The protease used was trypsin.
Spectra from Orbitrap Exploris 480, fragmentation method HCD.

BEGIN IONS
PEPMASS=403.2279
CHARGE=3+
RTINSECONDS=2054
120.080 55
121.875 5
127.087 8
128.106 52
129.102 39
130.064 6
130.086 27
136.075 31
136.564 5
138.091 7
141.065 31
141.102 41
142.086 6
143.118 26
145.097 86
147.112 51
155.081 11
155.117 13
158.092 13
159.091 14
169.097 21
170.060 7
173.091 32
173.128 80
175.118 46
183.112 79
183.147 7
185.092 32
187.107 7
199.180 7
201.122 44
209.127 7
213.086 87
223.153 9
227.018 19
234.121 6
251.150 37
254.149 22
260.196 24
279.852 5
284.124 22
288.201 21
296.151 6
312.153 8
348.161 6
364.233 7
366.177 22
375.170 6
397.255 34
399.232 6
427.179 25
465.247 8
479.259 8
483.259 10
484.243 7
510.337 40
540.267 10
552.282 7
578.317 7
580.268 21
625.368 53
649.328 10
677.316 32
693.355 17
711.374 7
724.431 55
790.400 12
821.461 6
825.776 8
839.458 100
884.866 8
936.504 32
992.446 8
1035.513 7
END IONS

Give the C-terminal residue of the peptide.
K (lysine).

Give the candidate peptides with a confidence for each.
VTAPDVDLHLK
Chance of being right: 0.99

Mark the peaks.
839.458 y7, 173.128 a2, 183.112 b2-H2O, 724.431 y6, 625.368 y5, 147.112 y1, 201.122 b2, 510.337 y4, 129.102 y1-H2O, 397.255 y3, 936.504 y8, 130.086 y1-NH3, 427.179 internal PDVD, 260.196 y2, 254.149 b3-H2O, 284.124 internal APD, 366.177 internal DLH, 540.267 internal PDVDL, 312.153 internal PDV, 479.259 internal DLHL, 364.233 internal LHL, 484.243 b5

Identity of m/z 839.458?
The ion observed at m/z 839.458 is y7. It represents the last 7 residues (DVDLHLK), charge 1+.